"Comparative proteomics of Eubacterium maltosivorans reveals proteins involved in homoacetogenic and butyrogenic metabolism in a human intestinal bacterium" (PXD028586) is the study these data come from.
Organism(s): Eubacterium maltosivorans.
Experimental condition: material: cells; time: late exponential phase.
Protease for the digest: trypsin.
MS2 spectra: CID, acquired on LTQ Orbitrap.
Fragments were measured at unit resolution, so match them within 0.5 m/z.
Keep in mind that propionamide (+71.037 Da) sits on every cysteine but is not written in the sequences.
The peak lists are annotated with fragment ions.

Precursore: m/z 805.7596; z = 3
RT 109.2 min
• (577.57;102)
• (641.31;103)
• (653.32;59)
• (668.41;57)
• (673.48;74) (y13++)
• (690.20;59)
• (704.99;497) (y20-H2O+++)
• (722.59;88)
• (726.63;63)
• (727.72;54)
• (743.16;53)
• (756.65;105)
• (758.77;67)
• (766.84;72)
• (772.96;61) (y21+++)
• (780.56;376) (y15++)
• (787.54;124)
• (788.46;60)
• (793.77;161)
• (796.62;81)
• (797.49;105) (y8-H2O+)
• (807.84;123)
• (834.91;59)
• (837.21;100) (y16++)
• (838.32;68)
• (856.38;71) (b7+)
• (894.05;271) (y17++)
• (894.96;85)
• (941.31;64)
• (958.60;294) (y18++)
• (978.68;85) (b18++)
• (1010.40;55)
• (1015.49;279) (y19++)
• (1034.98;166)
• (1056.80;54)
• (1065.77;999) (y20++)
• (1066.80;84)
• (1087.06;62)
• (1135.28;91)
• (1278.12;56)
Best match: VWTLENIDVDTSNIGLKGSPTR - 90%
Calculated monoisotopic mass: 2414.2442 Da; Mass error: +5.3 ppm; Intensity explained: 58%; Protein match: Electron transfer flavoprotein small subunit (CPZ25_015215, A0A4P9CAI9); Observed mass: 2414.257 Da; Order not fixed by the main ion series: D8-V9, D10-G18, S19-R22